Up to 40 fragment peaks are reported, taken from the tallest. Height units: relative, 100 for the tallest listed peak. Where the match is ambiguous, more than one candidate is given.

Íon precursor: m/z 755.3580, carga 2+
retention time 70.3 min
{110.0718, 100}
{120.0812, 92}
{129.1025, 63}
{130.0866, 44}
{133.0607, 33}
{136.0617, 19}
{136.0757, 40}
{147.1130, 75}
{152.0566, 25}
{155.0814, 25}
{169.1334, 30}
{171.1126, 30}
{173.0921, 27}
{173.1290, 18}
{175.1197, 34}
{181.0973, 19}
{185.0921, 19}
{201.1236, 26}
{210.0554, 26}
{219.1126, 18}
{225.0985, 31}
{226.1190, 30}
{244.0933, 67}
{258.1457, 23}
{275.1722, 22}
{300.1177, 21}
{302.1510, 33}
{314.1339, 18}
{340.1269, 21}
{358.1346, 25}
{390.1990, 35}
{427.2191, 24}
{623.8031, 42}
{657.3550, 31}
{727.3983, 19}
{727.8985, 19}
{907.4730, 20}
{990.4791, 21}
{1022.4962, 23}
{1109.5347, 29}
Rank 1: ATFAEDGTVEVN(deam)GAK, probability 80%
Matched peaks: {"y1": 147.1130, "y3": 275.1722, "y4": 390.1990, "y10": 990.4791, "b2": 173.0921, "y1-H2O": 129.1025, "y1-NH3": 130.0866, "y2-NH3": 201.1236, "y3-NH3": 258.1457, "b2-H2O": 155.0814, "b3-H2O": 302.1510, "int(N(deam)GA)": 244.0933, "immonium F": 120.0812}

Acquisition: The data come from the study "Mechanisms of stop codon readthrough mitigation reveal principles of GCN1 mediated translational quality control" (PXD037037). Species listed for the study: Caenorhabditis elegans and Homo sapiens. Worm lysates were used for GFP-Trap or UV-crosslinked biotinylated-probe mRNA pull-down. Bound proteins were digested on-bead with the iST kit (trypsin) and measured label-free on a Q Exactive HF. The proteins underwent trypsin digestion. Recorded with HCD fragmentation (instrument: Q Exactive HF).